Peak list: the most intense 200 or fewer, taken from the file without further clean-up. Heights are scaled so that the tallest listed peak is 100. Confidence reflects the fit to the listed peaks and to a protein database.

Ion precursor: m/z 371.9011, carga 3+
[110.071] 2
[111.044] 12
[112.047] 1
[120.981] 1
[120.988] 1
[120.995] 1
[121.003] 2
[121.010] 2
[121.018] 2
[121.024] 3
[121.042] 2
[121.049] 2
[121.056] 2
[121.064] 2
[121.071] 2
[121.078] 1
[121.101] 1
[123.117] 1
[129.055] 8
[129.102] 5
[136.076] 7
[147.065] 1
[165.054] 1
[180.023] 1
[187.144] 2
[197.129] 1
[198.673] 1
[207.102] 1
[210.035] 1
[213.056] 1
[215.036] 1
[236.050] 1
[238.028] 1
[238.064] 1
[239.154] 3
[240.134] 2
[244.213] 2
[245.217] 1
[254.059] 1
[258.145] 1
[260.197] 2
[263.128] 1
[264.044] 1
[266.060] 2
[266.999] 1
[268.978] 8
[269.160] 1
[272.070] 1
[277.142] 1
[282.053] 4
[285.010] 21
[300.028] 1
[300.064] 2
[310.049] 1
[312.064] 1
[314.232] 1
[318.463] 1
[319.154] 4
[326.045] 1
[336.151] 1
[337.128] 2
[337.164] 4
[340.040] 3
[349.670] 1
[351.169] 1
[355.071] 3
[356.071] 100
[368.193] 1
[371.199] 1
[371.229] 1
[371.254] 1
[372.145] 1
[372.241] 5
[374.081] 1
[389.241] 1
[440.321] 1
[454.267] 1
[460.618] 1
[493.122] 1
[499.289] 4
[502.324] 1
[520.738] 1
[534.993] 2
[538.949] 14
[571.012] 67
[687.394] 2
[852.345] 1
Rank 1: KEQIILEKL
Estimated confidence: 90%
Modified residues: none; Share of listed intensity explained: 4%; Backbone bonds with an ion: 5 of 8; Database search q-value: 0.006; Taxon: Homo sapiens; Order not shown by the fragments: K1-E2, Q3-I4, K8-L9
Peak labels:
y2: 260.197
y3: 389.241
y4: 502.324
b2: 258.145
b4: 499.289
y3-H2O: 371.229
b2-H2O: 240.134
b2-NH3^2: 121.064
b3-H2O: 368.193

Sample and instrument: Species: Homo sapiens. Conditions of this sample: material: primary tumor tissue (colon); clinical group: colorectal adenocarcinoma; extract: HLA class I peptides (W6/32 immunoprecipitation). Take into account that no protease digestion was applied to these peptides. Acquired on Orbitrap Ascend.